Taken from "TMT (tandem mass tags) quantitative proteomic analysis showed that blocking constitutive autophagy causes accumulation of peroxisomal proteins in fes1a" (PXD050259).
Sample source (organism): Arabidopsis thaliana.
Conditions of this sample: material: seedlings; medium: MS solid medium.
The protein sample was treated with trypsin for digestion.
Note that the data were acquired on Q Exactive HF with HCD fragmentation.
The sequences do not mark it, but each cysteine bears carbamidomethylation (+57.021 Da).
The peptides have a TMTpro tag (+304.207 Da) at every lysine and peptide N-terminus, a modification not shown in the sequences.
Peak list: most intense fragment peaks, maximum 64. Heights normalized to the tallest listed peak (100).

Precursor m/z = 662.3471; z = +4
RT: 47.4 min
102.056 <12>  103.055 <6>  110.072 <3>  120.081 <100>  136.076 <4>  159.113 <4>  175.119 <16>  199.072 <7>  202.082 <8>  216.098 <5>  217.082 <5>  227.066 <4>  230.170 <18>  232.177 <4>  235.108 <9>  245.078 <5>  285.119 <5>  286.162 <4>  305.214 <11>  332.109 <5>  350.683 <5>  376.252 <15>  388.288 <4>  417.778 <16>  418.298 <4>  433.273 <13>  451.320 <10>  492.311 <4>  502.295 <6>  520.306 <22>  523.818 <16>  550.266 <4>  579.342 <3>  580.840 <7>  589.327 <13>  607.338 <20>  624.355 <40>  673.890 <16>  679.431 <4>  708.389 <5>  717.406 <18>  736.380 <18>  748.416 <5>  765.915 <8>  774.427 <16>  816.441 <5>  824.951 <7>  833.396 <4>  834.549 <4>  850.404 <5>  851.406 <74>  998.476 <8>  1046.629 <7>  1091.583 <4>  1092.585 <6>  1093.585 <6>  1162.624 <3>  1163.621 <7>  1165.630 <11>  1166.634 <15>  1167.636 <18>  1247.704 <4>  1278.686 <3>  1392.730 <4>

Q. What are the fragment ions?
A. [(175.119, "y1 +R"), (834.549, "y4 +NIK"), (417.778, "y4++"), (1046.629, "y6 +PD"), (523.818, "y6++"), (580.840, "y7++ +N"), (1247.704, "y8 +S"), (624.355, "y8++"), (673.890, "y9++ +V"), (717.406, "y10++ +S"), (774.427, "y11++ +N"), (824.951, "y12++ +T"), (376.252, "b1 +A"), (433.273, "b2 +G"), (520.306, "b3 +S"), (607.338, "b4 +S"), (736.380, "b5 +E"), (851.406, "b6 +D"), (998.476, "b7 +F"), (765.915, "y11-NH3++"), (816.441, "y12-NH3++"), (502.295, "b3-H2O"), (589.327, "b4-H2O"), (833.396, "b6-H2O"), (492.311, "a3"), (579.342, "a4"), (708.389, "a5"), (199.072, "internal SE-H2O"), (202.082, "internal NS"), (216.098, "internal TN"), (217.082, "internal SE"), (227.066, "internal ED-H2O"), (245.078, "internal ED"), (332.109, "internal SED"), (102.056, "immonium E"), (120.081, "immonium F"), (305.214, "whole tag")]

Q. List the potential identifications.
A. {"AGSSEDFTNSVSNPDNIKR": "99%"}

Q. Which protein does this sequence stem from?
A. Protein STRICTOSIDINE SYNTHASE-LIKE 12 (SSL12, P94111), residues 236 to 254 (not unique: other genes encoding it, 2).

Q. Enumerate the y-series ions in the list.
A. y1, y4, y6, y7, y8, y9, y10, y11 and y12.

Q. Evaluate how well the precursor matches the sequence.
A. Calculated m/z 662.3458 implies an error of +1.9 ppm.